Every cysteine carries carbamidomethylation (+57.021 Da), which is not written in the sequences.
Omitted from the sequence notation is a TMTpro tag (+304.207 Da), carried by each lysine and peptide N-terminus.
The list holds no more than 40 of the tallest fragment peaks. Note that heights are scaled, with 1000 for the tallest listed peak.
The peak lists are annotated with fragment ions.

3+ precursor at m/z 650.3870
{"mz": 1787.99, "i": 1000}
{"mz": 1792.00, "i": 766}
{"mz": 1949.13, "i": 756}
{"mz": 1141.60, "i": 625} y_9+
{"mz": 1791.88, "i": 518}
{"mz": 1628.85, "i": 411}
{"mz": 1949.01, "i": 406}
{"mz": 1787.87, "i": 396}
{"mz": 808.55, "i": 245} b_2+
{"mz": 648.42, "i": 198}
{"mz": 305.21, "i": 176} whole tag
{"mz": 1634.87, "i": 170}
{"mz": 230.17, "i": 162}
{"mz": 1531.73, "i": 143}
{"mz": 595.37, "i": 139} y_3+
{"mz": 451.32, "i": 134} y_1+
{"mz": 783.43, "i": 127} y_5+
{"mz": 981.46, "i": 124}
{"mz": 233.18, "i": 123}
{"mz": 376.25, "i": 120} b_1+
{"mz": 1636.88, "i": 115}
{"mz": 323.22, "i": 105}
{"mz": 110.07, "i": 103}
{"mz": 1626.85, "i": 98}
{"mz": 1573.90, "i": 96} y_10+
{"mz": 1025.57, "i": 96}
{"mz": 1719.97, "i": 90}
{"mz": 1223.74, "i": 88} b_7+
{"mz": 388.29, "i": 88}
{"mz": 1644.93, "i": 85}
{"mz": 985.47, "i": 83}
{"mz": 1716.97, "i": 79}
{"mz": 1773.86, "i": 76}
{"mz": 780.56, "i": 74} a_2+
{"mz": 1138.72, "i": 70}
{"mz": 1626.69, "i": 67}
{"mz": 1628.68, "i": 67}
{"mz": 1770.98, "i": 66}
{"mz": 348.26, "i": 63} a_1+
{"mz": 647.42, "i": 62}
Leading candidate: AKPGGFGMGSK 0.99
Molecular formula: C69[13C]21H148N16[15N]6O22S; Calculated mass: 1948.1386 Da; Intensity explained: 22%; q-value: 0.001; From protein: Auxilin (Dnajc6, A0A8I6AMT9); Species: Rattus norvegicus; Stretches of unproven order: P3-F6, G9-S10

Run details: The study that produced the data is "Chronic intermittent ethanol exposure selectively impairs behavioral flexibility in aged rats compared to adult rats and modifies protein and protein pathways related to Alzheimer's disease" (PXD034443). Sample from Rattus norvegicus. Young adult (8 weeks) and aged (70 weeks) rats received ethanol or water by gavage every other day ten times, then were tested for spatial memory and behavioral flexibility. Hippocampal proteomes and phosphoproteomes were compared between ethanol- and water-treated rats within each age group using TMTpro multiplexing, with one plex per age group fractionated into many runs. For digestion, trypsin was used. MS/MS acquired on Q Exactive HF.